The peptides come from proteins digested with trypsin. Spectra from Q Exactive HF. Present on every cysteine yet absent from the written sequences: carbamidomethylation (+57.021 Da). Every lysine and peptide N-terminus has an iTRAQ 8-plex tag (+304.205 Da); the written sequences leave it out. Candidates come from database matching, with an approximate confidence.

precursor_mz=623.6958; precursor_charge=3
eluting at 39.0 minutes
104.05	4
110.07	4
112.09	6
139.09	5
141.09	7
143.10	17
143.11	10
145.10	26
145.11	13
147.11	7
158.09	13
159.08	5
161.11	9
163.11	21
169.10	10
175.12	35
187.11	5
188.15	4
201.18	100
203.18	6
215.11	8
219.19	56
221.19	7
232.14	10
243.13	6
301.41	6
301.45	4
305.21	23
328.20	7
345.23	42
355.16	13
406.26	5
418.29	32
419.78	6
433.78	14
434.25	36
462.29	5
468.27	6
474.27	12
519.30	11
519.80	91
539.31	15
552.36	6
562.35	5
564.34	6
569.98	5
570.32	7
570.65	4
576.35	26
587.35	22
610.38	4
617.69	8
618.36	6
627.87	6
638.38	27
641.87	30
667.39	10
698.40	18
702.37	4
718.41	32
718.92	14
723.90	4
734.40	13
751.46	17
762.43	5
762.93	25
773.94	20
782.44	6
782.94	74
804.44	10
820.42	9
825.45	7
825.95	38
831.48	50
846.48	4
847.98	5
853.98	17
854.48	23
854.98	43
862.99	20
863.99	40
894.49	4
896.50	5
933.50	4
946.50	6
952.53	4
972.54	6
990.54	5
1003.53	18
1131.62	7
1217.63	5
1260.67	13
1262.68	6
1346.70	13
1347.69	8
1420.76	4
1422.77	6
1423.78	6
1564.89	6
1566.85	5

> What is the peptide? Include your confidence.
EKGDLMLEIGR
ID confidence: near certain, 99%

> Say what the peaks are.
104.05 imm(M) | 112.09 imm(R-17) | 158.09 y1-17 | 175.12 y1 | 215.11 y2-17 | 232.14 y2 | 305.21 intact tag | 328.20 y3-17 | 345.23 y3 | 406.26 a1 | 433.78 b2^2+ | 434.25 b1 | 462.29 b3^2+ | 474.27 y4 | 519.80 b4^2+ | 570.32 y5-17 | 576.35 b5^2+ | 587.35 y5 | 617.69 precursor-18^3+ | 641.87 b6^2+ | 698.40 b7^2+ | 718.41 y10^2+ | 762.93 b8^2+ | 831.48 y7 | 847.98 b10^2+ | 946.50 y8 | 1003.53 y9